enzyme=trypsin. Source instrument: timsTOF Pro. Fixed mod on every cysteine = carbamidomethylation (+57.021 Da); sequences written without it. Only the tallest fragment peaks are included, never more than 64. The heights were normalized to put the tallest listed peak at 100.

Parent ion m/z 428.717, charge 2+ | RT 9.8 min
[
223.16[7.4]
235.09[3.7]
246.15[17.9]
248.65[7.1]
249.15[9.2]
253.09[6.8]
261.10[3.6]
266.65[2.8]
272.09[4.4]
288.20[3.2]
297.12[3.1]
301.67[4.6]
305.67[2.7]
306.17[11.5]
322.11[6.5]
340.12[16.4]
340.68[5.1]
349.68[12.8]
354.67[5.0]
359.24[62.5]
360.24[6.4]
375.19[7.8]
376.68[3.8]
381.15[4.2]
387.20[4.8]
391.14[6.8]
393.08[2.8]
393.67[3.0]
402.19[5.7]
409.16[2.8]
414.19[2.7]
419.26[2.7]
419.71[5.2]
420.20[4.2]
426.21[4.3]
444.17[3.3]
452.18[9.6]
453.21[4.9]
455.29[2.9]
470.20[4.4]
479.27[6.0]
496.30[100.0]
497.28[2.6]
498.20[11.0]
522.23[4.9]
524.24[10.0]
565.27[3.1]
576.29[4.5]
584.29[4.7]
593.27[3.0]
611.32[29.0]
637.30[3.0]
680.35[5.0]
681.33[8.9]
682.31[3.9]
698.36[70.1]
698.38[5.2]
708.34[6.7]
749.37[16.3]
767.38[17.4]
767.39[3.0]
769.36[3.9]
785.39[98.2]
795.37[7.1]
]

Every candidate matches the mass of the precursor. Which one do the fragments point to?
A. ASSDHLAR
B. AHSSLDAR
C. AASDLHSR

Candidate A: ASSDHLAR.

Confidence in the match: confident, 99%
Peak assignments: {"496.30": "y4", "785.39": "y7", "698.36": "y6", "359.24": "y3", "611.32": "y5", "246.15": "y2", "767.38": "y7-H2O", "340.12": "int. SDH", "349.68": "y6++", "306.17": "y5++", "498.20": "b5", "681.33": "y6-NH3", "248.65": "y4++", "253.09": "int. DH", "322.11": "int. SDH-H2O", "479.27": "y4-NH3", "419.71": "precursor-H2O++", "340.68": "y6-H2O++", "680.35": "y6-H2O", "453.21": "int. SDHL", "470.20": "a5", "420.20": "precursor-NH3++", "682.31": "b7", "593.27": "b6-H2O"}